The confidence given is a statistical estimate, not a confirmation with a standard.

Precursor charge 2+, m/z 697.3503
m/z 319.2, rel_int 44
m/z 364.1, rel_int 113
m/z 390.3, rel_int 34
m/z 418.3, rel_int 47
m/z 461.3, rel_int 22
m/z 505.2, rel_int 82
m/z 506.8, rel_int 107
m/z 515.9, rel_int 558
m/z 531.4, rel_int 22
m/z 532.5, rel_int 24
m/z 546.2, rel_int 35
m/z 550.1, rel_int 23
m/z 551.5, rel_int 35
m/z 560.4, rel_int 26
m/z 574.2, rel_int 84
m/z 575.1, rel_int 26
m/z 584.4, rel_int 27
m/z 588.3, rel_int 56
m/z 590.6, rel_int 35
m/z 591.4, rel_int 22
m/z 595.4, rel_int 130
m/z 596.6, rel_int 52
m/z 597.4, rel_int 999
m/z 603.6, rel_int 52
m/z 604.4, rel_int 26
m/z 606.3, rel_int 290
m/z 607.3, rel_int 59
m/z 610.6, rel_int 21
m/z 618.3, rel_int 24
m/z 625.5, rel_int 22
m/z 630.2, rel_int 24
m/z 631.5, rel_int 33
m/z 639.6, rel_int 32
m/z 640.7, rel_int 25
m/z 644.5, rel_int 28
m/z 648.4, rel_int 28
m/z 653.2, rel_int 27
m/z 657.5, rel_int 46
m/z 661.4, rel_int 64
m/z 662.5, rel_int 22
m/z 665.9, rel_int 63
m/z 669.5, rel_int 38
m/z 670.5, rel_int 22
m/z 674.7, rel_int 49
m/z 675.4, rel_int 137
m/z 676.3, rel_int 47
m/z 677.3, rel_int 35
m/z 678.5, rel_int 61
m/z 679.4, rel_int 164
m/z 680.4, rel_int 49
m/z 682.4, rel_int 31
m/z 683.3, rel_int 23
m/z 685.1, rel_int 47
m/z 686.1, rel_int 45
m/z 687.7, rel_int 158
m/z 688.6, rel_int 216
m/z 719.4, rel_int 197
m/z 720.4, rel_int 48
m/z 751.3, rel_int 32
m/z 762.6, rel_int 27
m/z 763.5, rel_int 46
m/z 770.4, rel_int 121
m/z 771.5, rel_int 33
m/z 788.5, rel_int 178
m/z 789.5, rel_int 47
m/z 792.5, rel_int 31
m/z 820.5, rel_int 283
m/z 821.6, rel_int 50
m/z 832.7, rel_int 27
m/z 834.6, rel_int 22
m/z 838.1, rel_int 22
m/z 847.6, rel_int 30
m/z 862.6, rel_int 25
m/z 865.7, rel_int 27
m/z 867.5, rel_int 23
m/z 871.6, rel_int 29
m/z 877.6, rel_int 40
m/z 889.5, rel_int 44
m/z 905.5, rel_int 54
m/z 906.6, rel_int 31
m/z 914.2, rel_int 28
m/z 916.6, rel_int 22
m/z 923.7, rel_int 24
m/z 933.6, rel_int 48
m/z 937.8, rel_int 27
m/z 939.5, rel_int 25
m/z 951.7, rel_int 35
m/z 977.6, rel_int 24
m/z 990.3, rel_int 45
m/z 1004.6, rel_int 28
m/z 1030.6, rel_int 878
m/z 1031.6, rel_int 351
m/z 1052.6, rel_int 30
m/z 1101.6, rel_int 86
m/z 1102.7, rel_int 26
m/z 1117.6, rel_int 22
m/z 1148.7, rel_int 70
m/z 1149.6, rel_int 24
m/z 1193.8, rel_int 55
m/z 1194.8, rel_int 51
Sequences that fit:
1. AEYPLTITDSAGR - confident, 99%
PTMs: none | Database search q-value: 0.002 | Measured neutral mass: 1392.686 Da | Specificity: one end was not made by the enzyme | Residues whose order the peaks leave open: A1-E2, S10-R13
What each peak is: b_3 = 364.1; y_4 = 390.3; b_4 = 461.3; y_5 = 505.2; y_10-H2O^2 = 506.8; y_10^2 = 515.9; b_5 = 574.2; b_5 13C = 575.1; y_11^2 = 597.4; y_6 = 606.3; y_6 13C = 607.3; b_6 = 675.4; b_6 13C = 676.3; prec-H2O^2 = 688.6; y_7 = 719.4; y_7 13C = 720.4; b_7-H2O = 770.4; b_7-H2O 13C = 771.5; b_7 = 788.5; b_7 13C = 789.5; y_8 = 820.5; y_8 13C = 821.6; b_8 = 889.5; y_9 = 933.6; b_9 = 1004.6; y_10 = 1030.6; y_10 13C = 1031.6

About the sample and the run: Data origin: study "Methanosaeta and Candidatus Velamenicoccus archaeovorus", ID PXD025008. Sample conditions: run type: fraction series; organism: Methanosaeta and Candidatus Velamenicoccus archaeovorus (enrichment culture); material: cells; medium: methanogenic medium with limonene as carbon source; fraction: gel slice 10. The proteins had been digested by trypsin. Data were collected with CID fragmentation on LTQ Orbitrap Velos. Fragment tolerance: 0.5 m/z.